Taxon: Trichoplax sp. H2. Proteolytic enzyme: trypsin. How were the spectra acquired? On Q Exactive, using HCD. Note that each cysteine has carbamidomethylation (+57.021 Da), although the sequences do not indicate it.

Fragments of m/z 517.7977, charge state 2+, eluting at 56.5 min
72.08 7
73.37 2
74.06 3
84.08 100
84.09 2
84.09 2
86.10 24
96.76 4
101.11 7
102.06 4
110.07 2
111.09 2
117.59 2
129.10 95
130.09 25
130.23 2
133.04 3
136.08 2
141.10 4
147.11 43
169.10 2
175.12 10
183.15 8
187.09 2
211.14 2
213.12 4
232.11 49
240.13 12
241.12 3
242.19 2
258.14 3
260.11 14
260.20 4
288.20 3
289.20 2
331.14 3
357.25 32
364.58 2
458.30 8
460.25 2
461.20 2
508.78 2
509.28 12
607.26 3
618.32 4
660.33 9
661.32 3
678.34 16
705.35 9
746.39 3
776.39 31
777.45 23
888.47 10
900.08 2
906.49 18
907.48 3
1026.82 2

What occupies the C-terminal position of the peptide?
Residue: lysine (K).

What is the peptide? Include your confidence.
1) KEGYVTPIK	99%

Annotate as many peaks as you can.
imm. V = 72.08; imm. T = 74.06; imm. K-NH3 = 84.08; imm. L/I = 86.10; a1 = 101.11; imm. E = 102.06; y1-H2O = 129.10; y1-NH3 = 130.09; imm. Y = 136.08; y1 = 147.11; int(PI-CO) = 183.15; int(PI) = 211.14; b2-H2O = 240.13; b2-NH3 = 241.12; y2-H2O = 242.19; b2 = 258.14; y2 = 260.20; y3 = 357.25; y4 = 458.30; p-NH3²⁺ = 509.28; b6-H2O = 660.33; b6-NH3 = 661.32; b6 = 678.34; y7 = 777.45; b8 = 888.47; y8 = 906.49

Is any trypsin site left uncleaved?
The enzyme failed to cut after K1, giving a count of 1.